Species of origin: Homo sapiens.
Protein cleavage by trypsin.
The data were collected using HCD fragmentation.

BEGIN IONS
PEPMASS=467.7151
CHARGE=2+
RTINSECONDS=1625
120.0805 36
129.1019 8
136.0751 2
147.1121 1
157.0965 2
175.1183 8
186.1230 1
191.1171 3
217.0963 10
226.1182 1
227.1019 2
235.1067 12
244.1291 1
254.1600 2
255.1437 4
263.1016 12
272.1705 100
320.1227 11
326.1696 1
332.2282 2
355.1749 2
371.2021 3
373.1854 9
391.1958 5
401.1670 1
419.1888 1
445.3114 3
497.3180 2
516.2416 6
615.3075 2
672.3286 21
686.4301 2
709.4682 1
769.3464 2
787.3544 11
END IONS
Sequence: FDGVQ[Deamidated]DPR
How sure: high
Also possible: none found
Modified residues: deamidation on Q5 | Calculated monoisotopic mass: 933.4192 Da | Mass error: -3.8 ppm | Matched intensity: 84% | From protein: Membrane-associated progesterone receptor component 1 (PGRMC1, O00264) | Position in protein: 81-88 | Organism: Homo sapiens | Precursor neutral mass: 933.416 Da
Assigned peaks:
- 120.0805: Imm-F
- 129.1019: int(GV-CO)
- 157.0965: int(GV)
- 175.1183: y_1
- 235.1067: a_2
- 254.1600: y_2-H2O
- 255.1437: y_2-NH3
- 263.1016: b_2
- 272.1705: y_2
- 320.1227: b_3
- 391.1958: a_4
- 401.1670: int(DGVQ[Deamidated])
- 419.1888: b_4
- 516.2416: y_4
- 615.3075: y_5
- 672.3286: y_6
- 769.3464: y_7-H2O
- 787.3544: y_7